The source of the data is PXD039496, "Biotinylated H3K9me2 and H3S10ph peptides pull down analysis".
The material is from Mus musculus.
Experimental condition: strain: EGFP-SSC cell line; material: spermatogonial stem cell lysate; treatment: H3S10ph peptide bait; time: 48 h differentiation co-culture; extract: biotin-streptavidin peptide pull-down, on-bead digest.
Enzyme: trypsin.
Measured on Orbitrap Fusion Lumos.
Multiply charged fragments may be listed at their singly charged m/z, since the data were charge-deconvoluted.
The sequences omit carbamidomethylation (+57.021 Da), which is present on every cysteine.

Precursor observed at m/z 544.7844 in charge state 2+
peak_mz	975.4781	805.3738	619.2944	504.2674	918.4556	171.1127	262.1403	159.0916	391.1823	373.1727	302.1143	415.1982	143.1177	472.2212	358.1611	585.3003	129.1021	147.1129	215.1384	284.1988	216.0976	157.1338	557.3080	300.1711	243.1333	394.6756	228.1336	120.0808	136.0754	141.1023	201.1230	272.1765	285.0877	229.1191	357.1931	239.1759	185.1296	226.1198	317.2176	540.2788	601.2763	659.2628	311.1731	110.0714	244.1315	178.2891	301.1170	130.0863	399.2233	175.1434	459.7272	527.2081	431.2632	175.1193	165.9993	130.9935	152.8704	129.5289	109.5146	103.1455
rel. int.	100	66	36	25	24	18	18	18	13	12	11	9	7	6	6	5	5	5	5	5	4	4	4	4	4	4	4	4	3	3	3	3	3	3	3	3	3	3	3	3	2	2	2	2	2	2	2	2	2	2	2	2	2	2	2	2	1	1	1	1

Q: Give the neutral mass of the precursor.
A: Computed: 1087.554 Da. Method: (m/z − 1.00728) × 2.

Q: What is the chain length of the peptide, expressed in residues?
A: 9 residues in total.

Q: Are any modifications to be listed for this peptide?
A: No, none to report.

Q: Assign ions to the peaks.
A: y1 +K = 147.11, y2 +D = 262.14, y3 +E = 391.18, y4 +L = 504.27, y5 +D = 619.29, y6 +W = 805.37, y7 +L = 918.46, y7++ = 459.73, y8 +G = 975.48, b2 +IG = 171.11, b3 +L = 284.20, b5 +WD = 585.30, y1-H2O = 129.10, y1-NH3 = 130.09, y2-H2O = 244.13, y3-H2O = 373.17, y6-NH3++ = 394.68, a2 = 143.12, a5 = 557.31, DL-CO internal = 201.12, LE-CO internal = 215.14, DL internal = 229.12, LE internal = 243.13, LW-CO internal = 272.18, LW internal = 300.17, WD internal = 302.11, GLW internal = 357.19, DLE internal = 358.16, LWD internal = 415.20, GLWD internal = 472.22, imm(W) = 159.09

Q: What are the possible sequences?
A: IGLWDLEDK (confidence 99%)

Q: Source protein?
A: WD repeat domain 36 (Wdr36, Q3TAQ9), residues 261 to 269.

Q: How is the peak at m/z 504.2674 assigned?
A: m/z 504.2674 is y4: the last 4 residues (LEDK), charge 1+.

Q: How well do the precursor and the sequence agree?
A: Calculated m/z: 544.7848; error: -0.7 ppm.